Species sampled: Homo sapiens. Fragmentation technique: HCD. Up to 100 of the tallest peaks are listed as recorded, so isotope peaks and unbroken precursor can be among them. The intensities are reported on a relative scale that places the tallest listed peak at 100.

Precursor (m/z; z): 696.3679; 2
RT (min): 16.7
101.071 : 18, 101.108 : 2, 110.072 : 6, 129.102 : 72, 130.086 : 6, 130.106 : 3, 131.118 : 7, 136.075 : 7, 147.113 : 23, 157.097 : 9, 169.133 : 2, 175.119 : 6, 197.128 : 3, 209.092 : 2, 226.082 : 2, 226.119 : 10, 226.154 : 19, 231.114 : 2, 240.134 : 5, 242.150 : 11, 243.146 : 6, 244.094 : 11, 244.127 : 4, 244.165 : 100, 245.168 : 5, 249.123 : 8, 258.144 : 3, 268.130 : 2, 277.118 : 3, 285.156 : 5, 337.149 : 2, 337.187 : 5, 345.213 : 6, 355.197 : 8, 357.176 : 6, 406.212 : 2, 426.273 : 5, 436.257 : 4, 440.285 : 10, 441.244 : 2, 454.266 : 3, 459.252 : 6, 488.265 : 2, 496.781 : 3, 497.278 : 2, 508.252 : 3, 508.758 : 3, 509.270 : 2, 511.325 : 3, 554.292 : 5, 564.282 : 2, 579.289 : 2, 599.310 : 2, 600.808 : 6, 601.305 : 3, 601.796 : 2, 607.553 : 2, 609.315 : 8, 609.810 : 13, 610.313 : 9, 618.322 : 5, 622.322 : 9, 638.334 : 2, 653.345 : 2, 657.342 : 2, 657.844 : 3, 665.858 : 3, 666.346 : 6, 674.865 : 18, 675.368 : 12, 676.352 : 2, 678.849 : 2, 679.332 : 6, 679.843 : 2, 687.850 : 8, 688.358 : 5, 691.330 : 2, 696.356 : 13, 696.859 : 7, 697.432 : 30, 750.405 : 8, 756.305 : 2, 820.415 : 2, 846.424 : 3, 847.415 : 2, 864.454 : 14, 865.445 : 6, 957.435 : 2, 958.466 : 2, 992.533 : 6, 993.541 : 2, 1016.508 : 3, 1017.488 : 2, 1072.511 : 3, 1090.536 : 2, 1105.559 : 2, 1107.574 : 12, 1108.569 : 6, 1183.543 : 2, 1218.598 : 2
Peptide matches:
- [Carbamyl]-IQDKNKYNTPK (0.99)
Mods: carbamylation on the N-terminus
Elemental formula: C60H98N18O20
Explained intensity: 59%
Bonds covered: 10 of 10
Protein match: Large ribosomal subunit protein uL18 (RPL5, P46777)
Organism: Homo sapiens
Precursor neutral mass: 1390.721 Da
Peaks accounted for: 147.113 is y1, 244.165 is y2, 345.213 is y3, 459.252 is y4, 622.322 is y5, 750.405 is y6, 864.454 is y7, 496.781 is y8^2+, 1107.574 is y9, 554.292 is y9^2+, 618.322 is y10^2+, 157.097 is b1, 285.156 is b2, 130.086 is y1-17, 226.154 is y2-18, 441.244 is y4-18, 488.265 is y8-17^2+, 1090.536 is y9-17, 1218.598 is y10-17, 609.315 is y10-18^2+, 609.810 is y10-17^2+, 268.130 is b2-17, 129.102 is a1, 687.850 is precursor-17^2+, 243.146 is int(KN), 244.094 is int(QD), 244.127 is int(DK), 101.071 is immonium Q, 101.108 is immonium K, 136.075 is immonium Y, 130.106 is a1 13C, 245.168 is y2 13C, 497.278 is y8^2+ 13C, 610.313 is y10-17^2+ 13C, 688.358 is precursor-17^2+ 13C, 1108.569 is y9 13C